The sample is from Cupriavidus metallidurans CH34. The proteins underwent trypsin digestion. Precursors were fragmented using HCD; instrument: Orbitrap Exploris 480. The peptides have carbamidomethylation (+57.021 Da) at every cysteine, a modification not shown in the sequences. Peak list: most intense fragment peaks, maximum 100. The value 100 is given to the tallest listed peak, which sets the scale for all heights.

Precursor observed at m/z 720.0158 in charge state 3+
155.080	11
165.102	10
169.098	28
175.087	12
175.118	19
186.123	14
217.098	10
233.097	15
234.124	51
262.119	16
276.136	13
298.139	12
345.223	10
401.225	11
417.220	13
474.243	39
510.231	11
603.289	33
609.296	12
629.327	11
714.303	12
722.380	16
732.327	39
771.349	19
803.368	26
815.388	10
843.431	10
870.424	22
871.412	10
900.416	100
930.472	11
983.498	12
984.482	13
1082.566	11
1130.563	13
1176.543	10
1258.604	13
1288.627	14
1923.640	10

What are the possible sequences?
NFDGTVHVIFQPAEEGGGGAR (prob. 0.99)

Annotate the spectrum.
169.098 → int. PA
175.118 → y1
234.124 → a2
262.119 → b2
276.136 → int. FQ
298.139 → int. PAE
417.220 → y5
474.243 → y6
603.289 → y7
732.327 → y8
771.349 → b7
803.368 → y9
870.424 → b8
871.412 → b16²⁺
900.416 → y10
983.498 → b9
1130.563 → b10
1258.604 → b11
1288.627 → y13